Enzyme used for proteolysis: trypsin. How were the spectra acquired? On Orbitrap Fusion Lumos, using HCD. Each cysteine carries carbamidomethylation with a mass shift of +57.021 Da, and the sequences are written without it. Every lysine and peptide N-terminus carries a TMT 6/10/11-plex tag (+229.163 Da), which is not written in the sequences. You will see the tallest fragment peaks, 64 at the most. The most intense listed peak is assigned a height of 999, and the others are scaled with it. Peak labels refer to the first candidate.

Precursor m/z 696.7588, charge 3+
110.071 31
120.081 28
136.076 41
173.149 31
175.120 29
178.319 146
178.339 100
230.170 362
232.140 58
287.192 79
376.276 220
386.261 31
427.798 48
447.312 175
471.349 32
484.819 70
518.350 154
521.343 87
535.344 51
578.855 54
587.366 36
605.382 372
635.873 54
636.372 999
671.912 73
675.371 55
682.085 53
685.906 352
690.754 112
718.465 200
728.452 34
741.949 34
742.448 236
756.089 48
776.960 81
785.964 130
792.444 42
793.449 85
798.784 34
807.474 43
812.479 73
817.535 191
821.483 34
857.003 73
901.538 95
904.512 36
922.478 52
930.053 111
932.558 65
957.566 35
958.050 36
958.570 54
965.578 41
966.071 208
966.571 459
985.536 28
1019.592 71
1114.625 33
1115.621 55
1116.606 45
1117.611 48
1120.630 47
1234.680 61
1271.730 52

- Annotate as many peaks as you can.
  230.170 = tag ion, 287.192 = b(1), 376.276 = y(1), 427.798 = b(4)^2, 447.312 = y(2), 471.349 = internal LK, 484.819 = b(5)^2, 518.350 = y(3), 535.344 = b(6)^2, 578.855 = b(7)^2, 587.366 = y(4)-H2O, 605.382 = y(4), 636.372 = b(8)^2, 685.906 = b(9)^2, 690.754 = parent-H2O^3, 718.465 = y(5), 742.448 = b(10)^2, 776.960 = b(11)-H2O^2, 785.964 = b(11)^2, 812.479 = b(12)-H2O^2, 817.535 = y(6), 821.483 = b(12)^2, 857.003 = b(13)^2, 901.538 = y(13)^2, 932.558 = y(7), 1019.592 = y(8), 1234.680 = y(10), 1271.730 = b(8)

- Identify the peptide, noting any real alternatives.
  GPLKNTSDVISAAK
Confidence: 99%